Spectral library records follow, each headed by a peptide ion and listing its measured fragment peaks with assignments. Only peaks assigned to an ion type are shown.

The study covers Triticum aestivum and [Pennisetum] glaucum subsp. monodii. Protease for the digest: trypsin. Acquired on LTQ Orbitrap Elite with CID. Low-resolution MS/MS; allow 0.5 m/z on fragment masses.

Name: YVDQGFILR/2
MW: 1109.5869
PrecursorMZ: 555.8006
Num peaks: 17
175.1 3 y1
235.1 37 a2
263.1 19 b2
288.1 5 y2
378.2 7 b3
401.3 12 y3
489.2 4 b4-NH3
506.2 6 b4
563.3 3 b5
605.4 28 y5
606.4 12 y5 13C
733.5 29 y6
734.6 5 y6 13C
823.5 5 b7
831.6 5 y7-NH3
848.5 100 y7
849.5 33 y7 13C
Assignment confidence: secure

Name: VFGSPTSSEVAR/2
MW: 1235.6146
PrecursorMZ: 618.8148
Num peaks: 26
219.1 17 a2
246.3 2 y2
247.0 17 b2
304.1 6 b3
345.2 5 y3
373.3 11 b4-H2O
391.3 12 b4
424.1 21 y8++
458.3 9 y9-H2O++
467.5 6 y9++
486.9 19 y10-H2O++
488.3 2 b5
560.3 9 y11-H2O++
561.4 10 y5
562.6 3 y5 13C
569.6 21 y11++
648.4 8 y6
649.5 2 y6 13C
846.5 100 y8
847.5 39 y8 13C
933.5 5 y9
934.6 3 y9 13C
972.6 9 y10-H2O
990.6 60 y10
991.5 19 b10
992.6 2 b10 13C
Assignment confidence: secure

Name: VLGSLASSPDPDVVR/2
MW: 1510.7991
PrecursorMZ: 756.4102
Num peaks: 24
452.5 7 b5-H2O
523.4 14 b6-H2O
541.4 11 b6
585.4 50 y5
586.4 15 y5 13C
610.5 19 b7-H2O
611.5 7 b7-H2O 13C
628.5 5 b7
697.4 26 b8-H2O
698.5 14 b8-H2O 13C
700.4 6 y6
715.5 13 b8
716.6 5 b8 13C
797.5 100 y7
798.5 44 y7 13C
884.6 45 y8
885.6 24 y8 13C
927.7 9 b10
928.6 6 b10 13C
971.6 59 y9
972.6 34 y9 13C
1042.6 52 y10
1043.6 21 y10 13C
1155.7 7 y11
Assignment confidence: secure

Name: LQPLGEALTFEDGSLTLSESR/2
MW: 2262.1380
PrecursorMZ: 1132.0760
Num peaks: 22
478.3 11 y4
709.6 6 b7
822.5 8 b8
892.6 12 y8
905.6 6 b9-H2O
949.5 17 y9
950.7 7 y9 13C
1012.0 100 y19++
1064.6 14 y10
1065.7 8 y10 13C
1181.8 4 b11-H2O
1193.6 23 y11
1194.7 15 y11 13C
1199.8 4 b11
1314.8 7 b12
1340.8 33 y12
1341.7 16 y12 13C
1441.7 25 y13
1442.7 24 y13 13C
1626.1 9 y15
1627.1 11 y15 13C
1754.9 7 y16
Assignment confidence: secure

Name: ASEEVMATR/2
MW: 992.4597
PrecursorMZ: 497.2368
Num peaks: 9
175.2 63 y1
347.2 85 y3
417.3 57 b4
418.3 95 y7++
516.4 77 b5
577.3 100 y5
688.4 36 y6-H2O
706.4 86 y6
718.4 38 b7
Assignment confidence: secure